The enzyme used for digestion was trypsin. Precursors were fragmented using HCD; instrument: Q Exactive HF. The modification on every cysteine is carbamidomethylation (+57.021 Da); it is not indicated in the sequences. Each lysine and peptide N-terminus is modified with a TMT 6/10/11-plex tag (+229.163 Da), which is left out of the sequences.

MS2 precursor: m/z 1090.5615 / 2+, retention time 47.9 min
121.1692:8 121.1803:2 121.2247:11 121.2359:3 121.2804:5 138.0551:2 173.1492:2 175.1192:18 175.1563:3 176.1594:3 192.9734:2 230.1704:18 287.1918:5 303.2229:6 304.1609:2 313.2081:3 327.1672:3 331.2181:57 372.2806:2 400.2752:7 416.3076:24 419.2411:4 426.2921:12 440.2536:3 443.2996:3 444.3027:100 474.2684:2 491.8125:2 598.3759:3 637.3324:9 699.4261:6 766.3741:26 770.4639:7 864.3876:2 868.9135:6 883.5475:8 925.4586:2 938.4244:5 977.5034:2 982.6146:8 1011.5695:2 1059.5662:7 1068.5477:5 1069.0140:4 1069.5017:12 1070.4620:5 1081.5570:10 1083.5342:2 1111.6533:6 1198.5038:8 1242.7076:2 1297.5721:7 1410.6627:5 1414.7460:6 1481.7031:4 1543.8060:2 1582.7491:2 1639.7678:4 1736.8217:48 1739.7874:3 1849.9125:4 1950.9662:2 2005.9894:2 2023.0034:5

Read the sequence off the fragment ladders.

The 2+ precursor at m/z 1090.5615 corresponds to a neutral mass of 2179.108 Da.

Stepping through the y ions from the C-terminus, beginning from water plus a proton (19.018):
y1 175.1192: +156.1014 = R
y2 304.1609: +129.0417 = E
y4 474.2684: +170.1075 = possibly A + V, or G + L/I
y5 637.3324: +163.0640 = Y
y6 766.3741: +129.0417 = E
y8 938.4244: +172.0503 = possibly D + G
y10 1198.5038: +260.0794 = possibly E + M
y11 1297.5721: +99.0683 = V
y12 1410.6627: +113.0906 = L/I
y13 1481.7031: +71.0404 = A
y14 1582.7491: +101.0460 = T
y15 1639.7678: +57.0187 = G
y16 1736.8217: +97.0539 = P
y17 1849.9125: +113.0908 = L/I
Remainder from the last y ion to MH+: 330.20 = T with the terminal +229.16

b ions in order from the N-terminus, measured from a proton (1.007):
b1 331.2181: +330.2108 = T with the terminal +229.16
b2 444.3027: +113.0846 = L/I
b4 598.3759: +154.0732 = possibly G + P
b5 699.4261: +101.0502 = T
b6 770.4639: +71.0378 = A
b7 883.5475: +113.0836 = L/I
b8 982.6146: +99.0671 = V
b9 1111.6533: +129.0387 = E
b10 1242.7076: +131.0543 = M
b12 1414.7460: +172.0384 = possibly D + G
b13 1543.8060: +129.0600 = E

Sequence with mass gaps: TLPGTALVEM[gap 172.0384]EY[gap 170.1075]ER. Mass does not tell L from I, so L stands for either.

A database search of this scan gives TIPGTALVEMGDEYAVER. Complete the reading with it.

172.0384: GD, 172.048 by calculation
170.1075: AV, 170.106 by calculation
The whole peptide comes to 2179.103 Da, against 2179.108 measured.

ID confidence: 0.99
Assigned peaks: y1 175.1192, cleaved tag 230.1704, a1 303.2229, y2 304.1609, PGTA internal 327.1672, b1 331.2181, a2 416.3076, b2-H2O 426.2921, PGTAL internal 440.2536, b2 444.3027, y4 474.2684, b4 598.3759, y5 637.3324, b5 699.4261, y6 766.3741, b6 770.4639, y16++ 868.9135, b7 883.5475, y17++ 925.4586, y8 938.4244, b8 982.6146, p-H2O++ 1081.5570, b9 1111.6533, y10 1198.5038, b10 1242.7076, y11 1297.5721, y12 1410.6627, b12 1414.7460, y13 1481.7031, b13 1543.8060, y14 1582.7491, y15 1639.7678, y16 1736.8217, y17 1849.9125, b17 2005.9894